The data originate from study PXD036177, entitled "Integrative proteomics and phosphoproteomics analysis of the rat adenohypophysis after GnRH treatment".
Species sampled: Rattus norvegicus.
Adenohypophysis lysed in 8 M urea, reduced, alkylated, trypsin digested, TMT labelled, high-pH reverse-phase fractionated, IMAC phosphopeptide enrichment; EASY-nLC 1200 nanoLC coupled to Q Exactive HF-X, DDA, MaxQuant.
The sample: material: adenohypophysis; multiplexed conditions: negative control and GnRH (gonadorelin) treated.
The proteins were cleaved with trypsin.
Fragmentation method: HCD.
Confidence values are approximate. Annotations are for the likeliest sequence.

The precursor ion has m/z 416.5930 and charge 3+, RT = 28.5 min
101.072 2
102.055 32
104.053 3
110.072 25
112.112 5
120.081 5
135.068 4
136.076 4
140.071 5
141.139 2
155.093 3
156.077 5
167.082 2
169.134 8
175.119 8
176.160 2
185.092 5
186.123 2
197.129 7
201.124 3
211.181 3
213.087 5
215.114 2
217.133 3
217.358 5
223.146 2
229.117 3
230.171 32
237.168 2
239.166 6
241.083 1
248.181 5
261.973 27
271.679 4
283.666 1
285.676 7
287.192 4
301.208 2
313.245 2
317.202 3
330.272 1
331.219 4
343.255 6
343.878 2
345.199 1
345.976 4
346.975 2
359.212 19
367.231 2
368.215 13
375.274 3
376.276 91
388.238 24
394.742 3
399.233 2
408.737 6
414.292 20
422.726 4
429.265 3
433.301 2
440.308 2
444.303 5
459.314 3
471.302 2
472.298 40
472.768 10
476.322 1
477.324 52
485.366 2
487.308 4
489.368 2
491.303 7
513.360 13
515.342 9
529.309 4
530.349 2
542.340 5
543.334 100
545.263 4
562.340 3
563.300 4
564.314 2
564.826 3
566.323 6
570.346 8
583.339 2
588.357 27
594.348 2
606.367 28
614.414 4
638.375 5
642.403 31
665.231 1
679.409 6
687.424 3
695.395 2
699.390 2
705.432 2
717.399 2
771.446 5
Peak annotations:
543.334	b3
376.276	y1
477.324	y2
472.298	b2
102.055	immonium E
230.171	cleaved tag
642.403	b4
606.367	y3
588.357	y3-H2O
359.212	b1
515.342	a3
239.166	y2^2+
771.446	b5
444.303	a2
331.219	a1
229.117	int VE
201.124	int VE-CO
687.424	y4-H2O
459.314	y2-H2O
705.432	y4
Rank 1: [TMT6plex]-ELAVETK[TMT6plex]
Match confidence: 0.90
Chemical formula: C50[13C]8H100N10[15N]2O17; Calculated mass: 1246.7538 Da; Precursor mass error: +2.7 ppm; Bond coverage: 6 of 6; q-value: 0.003; Neutral mass: 1246.757 Da; Residues whose order the peaks leave open: none